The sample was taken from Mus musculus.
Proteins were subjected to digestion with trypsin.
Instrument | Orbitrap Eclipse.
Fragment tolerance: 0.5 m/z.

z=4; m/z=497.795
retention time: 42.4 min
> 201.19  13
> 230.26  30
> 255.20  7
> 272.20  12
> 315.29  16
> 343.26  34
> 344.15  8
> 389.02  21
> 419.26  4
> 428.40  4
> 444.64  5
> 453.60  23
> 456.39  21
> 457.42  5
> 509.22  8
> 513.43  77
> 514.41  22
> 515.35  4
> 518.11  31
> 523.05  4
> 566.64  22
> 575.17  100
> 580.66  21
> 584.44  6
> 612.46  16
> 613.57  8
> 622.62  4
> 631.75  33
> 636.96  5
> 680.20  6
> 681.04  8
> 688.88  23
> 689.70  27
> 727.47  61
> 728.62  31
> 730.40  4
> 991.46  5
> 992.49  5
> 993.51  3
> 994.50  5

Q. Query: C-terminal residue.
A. Arginine, i.e. R.

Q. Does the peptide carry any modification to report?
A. Yes, list a TMT 6/10/11-plex tag on the N-terminus and a TMT 6/10/11-plex tag on K10.

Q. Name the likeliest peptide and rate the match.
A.
1) (+229.16)-IIGVDINEEK(+229.16)FPR - confident

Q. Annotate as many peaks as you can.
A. y2+ (272.20) | y3+ (419.26) | y4++ (389.02) | y6++ (518.11) | y7++ (575.17) | y8++ (631.75) | y9++ (688.88) | b1+ (343.26) | b2+ (456.39) | b3+ (513.43) | b4+ (612.46) | b5+ (727.47) | y2-NH3+ (255.20) | a1+ (315.29) | a2+ (428.40) | a4+ (584.44) | y5++ or y9-H2O+++ (453.60) | b2+ M+1 (457.42) | b3+ M+1 (514.41) | b4+ M+1 (613.57) | b5+ M+1 (728.62)

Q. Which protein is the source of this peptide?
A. Alcohol dehydrogenase 6B (class V) (Adh6b, A0A1D5RMB0), residues 227 to 239 (other genes whose proteins hold it: 1).

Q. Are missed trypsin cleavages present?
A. The peptide has 1, after K10.